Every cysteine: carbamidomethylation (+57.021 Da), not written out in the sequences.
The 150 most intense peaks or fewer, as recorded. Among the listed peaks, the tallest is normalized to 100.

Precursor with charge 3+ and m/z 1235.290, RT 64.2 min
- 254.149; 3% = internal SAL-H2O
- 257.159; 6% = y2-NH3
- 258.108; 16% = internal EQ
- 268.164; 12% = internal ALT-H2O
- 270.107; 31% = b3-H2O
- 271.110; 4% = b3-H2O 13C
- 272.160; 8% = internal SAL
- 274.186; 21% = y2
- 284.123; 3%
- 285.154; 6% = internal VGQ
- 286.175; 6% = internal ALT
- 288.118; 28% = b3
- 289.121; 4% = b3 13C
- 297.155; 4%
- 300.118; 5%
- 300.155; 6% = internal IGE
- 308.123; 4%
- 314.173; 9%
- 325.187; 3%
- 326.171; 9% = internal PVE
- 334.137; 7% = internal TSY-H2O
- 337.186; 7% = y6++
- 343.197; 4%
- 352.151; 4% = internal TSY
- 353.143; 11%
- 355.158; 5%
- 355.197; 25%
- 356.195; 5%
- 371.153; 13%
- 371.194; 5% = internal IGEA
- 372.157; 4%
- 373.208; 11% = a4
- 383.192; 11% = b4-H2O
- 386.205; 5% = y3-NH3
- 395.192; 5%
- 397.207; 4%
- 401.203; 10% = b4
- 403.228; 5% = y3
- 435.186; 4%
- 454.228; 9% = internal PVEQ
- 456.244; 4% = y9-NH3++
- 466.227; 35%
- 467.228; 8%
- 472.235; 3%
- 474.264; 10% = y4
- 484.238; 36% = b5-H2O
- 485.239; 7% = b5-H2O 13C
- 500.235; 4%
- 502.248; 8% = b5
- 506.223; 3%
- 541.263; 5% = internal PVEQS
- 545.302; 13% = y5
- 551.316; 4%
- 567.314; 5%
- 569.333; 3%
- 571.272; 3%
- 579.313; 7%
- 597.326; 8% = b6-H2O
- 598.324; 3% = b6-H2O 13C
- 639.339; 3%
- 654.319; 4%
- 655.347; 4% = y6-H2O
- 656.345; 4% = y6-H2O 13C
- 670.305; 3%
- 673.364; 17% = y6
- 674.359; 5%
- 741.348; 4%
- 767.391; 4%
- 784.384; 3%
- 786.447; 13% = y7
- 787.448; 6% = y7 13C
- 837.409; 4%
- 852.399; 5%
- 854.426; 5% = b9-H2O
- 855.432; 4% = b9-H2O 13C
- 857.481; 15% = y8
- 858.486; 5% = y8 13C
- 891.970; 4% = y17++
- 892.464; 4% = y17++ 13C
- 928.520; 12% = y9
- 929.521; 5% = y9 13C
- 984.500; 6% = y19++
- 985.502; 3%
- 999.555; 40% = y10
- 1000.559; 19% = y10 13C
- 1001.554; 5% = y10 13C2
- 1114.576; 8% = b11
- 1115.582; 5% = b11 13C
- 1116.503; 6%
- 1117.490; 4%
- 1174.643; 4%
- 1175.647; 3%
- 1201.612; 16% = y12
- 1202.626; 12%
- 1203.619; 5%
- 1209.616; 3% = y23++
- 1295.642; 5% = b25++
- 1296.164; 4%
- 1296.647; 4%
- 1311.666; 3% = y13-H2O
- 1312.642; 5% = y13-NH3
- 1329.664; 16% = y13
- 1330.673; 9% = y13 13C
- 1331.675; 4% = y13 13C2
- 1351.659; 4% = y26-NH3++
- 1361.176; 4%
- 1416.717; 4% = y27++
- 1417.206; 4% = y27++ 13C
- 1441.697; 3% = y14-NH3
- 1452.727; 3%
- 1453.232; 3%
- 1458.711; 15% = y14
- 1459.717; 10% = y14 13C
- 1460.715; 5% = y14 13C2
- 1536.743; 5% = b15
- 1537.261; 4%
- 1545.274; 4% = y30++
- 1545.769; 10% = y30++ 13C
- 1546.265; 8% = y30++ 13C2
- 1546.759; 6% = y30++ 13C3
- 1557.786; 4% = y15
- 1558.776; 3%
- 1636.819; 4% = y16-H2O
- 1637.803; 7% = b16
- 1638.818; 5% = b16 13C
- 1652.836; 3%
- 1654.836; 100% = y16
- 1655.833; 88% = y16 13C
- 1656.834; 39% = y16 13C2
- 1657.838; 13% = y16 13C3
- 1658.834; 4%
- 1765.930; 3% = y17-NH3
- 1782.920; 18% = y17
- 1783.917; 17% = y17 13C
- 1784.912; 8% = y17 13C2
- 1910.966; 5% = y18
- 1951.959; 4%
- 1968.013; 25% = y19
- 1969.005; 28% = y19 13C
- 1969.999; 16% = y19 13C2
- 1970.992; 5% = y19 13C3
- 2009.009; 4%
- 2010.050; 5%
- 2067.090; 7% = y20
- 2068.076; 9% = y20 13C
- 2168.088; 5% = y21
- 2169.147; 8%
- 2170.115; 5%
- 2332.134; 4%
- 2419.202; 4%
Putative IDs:
1. ESALTIGEALEATSYTVGQKPVEQSDAAAIQAAEVR | 99%
Modified residues: none; Theoretical neutral mass: 3702.8588 Da; Explained intensity: 77%; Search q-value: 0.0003; Precursor neutral mass: 3702.848 Da

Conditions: Digestion: trypsin. Acquired with HCD fragmentation.